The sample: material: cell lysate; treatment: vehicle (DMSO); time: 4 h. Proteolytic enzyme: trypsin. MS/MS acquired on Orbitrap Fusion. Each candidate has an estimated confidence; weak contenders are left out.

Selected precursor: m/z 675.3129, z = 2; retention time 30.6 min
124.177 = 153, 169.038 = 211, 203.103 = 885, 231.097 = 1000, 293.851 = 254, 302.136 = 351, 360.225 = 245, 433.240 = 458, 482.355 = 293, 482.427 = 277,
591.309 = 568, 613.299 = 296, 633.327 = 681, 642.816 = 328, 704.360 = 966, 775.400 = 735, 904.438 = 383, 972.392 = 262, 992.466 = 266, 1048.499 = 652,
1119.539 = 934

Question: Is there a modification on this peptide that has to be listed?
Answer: No modifications to list.

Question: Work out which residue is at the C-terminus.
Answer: K = lysine.

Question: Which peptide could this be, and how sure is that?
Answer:
#1 TEAGSEAAGDTAAAK (near certain)

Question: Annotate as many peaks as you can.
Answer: a2 (203.103); b2 (231.097); b3 (302.136); y4 (360.225); y7 (633.327); y8 (704.360); y9 (775.400); y10 (904.438); b11-18 (972.392); y12 (1048.499); y13 (1119.539)

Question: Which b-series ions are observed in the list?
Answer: b2 and b3.